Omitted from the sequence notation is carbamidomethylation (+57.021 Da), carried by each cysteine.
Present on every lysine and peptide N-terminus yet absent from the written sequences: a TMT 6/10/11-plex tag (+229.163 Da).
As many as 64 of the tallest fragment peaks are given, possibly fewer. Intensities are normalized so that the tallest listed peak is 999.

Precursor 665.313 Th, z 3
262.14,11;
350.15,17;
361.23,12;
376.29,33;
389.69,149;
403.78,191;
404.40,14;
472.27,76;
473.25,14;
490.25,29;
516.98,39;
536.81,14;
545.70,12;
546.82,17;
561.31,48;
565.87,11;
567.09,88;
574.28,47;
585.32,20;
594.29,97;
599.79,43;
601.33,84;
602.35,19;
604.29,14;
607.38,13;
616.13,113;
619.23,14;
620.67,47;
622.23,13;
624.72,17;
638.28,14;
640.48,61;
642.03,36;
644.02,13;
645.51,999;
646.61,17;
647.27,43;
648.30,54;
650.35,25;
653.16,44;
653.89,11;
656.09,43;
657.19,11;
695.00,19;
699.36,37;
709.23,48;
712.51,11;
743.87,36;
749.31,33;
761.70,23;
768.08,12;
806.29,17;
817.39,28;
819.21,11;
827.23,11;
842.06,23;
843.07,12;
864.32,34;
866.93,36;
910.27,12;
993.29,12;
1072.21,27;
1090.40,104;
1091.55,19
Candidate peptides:
  LEPAS(+79.97)PPEDTSAEVSR [0.99]
Modified residues: phosphorylation on S5
Formula: C78[13C]4H134N20[15N]O34P
Intensity explained: 27%
Bond coverage: 10 of 15
Protein match: General transcription factor II-I repeat domain-containing protein 1 (GTF2IRD1, Q9UHL9)
Residues: 444-459
Fragment ions:
403.78 b6-H3PO4++
490.25 y4+
516.98 b8-H3PO4++
561.31 y5+
574.28 b9-H3PO4++
585.32 y11-H2O++
594.29 y11++
640.48 b4+
648.30 y6+
743.87 b12-H2O++
749.31 y7+
761.70 y14++
864.32 y8+
866.93 b14++
1090.40 y10+
1091.55 y10+ M+1

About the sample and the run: The material is from Homo sapiens. Proteolysis was carried out with trypsin. Fragmentation by CID; spectra measured on Orbitrap Fusion Lumos. Fragments were measured at unit resolution, so match them within 0.5 m/z.